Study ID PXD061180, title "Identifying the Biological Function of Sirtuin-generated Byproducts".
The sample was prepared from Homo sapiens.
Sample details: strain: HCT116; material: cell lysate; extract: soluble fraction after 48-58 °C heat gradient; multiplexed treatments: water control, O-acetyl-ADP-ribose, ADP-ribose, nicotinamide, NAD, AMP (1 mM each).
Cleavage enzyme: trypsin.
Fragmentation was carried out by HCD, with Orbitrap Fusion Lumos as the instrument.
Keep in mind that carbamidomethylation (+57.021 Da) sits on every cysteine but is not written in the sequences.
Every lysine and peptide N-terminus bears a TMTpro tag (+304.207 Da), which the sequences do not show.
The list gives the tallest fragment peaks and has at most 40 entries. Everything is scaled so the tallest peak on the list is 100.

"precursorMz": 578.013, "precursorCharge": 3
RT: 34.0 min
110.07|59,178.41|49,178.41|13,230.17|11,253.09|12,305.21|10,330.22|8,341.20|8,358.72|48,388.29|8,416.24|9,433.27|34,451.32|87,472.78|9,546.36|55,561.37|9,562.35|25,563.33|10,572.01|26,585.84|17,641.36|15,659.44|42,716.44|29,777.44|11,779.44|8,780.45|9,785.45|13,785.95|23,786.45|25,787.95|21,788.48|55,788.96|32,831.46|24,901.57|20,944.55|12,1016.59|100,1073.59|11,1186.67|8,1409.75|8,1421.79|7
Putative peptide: QLLFAEFQK (confidence 98%)
Monoisotopic mass: 1731.0216 Da | Cleavages seen: 4 of 8 | From protein: Histone deacetylase 5 (HDAC5, Q9UQL6) | Order taken from the database: F4-Q8
Peak labels:
110.07|59 (n/a),178.41|49 (n/a),178.41|13 (n/a),230.17|11 (n/a),253.09|12 (n/a),305.21|10 (cleaved tag),330.22|8 (n/a),341.20|8 (n/a),358.72|48 (n/a),388.29|8 (n/a),416.24|9 (n/a),433.27|34 (b1),451.32|87 (y1),472.78|9 (n/a),546.36|55 (b2),561.37|9 (y2-H2O),562.35|25 (y2-NH3),563.33|10 (n/a),572.01|26 (precursor-H2O 3+),585.84|17 (n/a),641.36|15 (n/a),659.44|42 (b3),716.44|29 (n/a),777.44|11 (n/a),779.44|8 (n/a),780.45|9 (n/a),785.45|13 (n/a),785.95|23 (n/a),786.45|25 (n/a),787.95|21 (n/a),788.48|55 (n/a),788.96|32 (n/a),831.46|24 (n/a),901.57|20 (n/a),944.55|12 (n/a),1016.59|100 (n/a),1073.59|11 (y6),1186.67|8 (y7),1409.75|8 (n/a),1421.79|7 (n/a)